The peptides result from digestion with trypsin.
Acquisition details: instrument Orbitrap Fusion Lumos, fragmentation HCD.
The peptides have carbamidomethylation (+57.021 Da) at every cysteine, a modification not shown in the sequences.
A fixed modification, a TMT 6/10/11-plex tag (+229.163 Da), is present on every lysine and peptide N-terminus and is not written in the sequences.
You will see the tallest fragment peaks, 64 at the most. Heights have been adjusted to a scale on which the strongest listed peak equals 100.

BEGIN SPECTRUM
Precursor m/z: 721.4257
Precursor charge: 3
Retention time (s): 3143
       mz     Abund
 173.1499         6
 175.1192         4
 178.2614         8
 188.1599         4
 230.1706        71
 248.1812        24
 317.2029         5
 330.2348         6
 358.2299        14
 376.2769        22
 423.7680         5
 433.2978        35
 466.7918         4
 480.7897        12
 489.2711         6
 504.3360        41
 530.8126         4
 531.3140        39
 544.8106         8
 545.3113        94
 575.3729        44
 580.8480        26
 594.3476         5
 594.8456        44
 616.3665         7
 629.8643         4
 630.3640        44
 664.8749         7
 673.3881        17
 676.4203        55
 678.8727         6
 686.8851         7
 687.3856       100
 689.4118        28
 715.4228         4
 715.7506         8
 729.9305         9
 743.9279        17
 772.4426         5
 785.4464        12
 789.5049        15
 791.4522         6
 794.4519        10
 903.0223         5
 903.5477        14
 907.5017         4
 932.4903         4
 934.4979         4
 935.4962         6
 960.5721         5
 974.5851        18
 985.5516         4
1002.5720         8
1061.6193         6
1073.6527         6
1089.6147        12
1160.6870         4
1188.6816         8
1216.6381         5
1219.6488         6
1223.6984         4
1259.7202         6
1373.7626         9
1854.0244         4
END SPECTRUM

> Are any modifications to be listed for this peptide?
None to report.

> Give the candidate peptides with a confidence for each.
QMKNEVANLTAAGK (99%)

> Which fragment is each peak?
230.1706 [cleaved tag], 330.2348 [a1], 358.2299 [b1], 376.2769 [y1], 423.7680 [b3^2], 433.2978 [y2], 480.7897 [b4^2], 489.2711 [b2], 504.3360 [y3], 545.3113 [b5^2], 575.3729 [y4], 594.8456 [b6^2], 630.3640 [b7^2], 676.4203 [y5], 678.8727 [b8-17^2], 687.3856 [b8^2], 715.4228 [p-18^3], 715.7506 [p-17^3], 743.9279 [b9^2], 785.4464 [b10-18^2], 789.5049 [y6], 794.4519 [b10^2], 903.0223 [y13^2], 903.5477 [y7], 960.5721 [b4], 974.5851 [y8], 1061.6193 [a5], 1073.6527 [y9], 1089.6147 [b5], 1160.6870 [a6], 1188.6816 [b6], 1259.7202 [b7], 1373.7626 [b8]